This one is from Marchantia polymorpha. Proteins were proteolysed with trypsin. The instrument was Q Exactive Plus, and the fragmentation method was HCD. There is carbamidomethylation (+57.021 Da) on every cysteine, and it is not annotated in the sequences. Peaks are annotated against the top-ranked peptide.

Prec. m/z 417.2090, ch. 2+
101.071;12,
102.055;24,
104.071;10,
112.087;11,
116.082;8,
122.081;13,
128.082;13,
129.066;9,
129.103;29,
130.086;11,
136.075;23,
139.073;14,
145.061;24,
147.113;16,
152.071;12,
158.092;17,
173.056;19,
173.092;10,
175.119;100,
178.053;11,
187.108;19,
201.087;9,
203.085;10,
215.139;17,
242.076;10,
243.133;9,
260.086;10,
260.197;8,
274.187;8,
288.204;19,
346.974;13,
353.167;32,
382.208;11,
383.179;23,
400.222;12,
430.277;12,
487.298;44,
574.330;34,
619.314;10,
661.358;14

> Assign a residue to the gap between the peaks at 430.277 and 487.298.
It works out to 57.021, which fits glycine (G) (residue mass 57.021).

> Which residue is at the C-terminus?
Arginine (R).

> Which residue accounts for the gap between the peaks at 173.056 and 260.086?
Between the peaks lies a gap of 87.030, matching serine (S), for which the residue mass is 87.032.

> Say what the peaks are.
  112.09 imm. R-NH3
  145.06 a2
  158.09 y1-NH3
  173.06 b2
  175.12 y1
  242.08 b3-H2O
  260.09 b3
  274.19 y2
  430.28 y4
  487.30 y5
  574.33 y6
  661.36 y7

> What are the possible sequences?
DGSSGGVVR
Estimated confidence: 0.99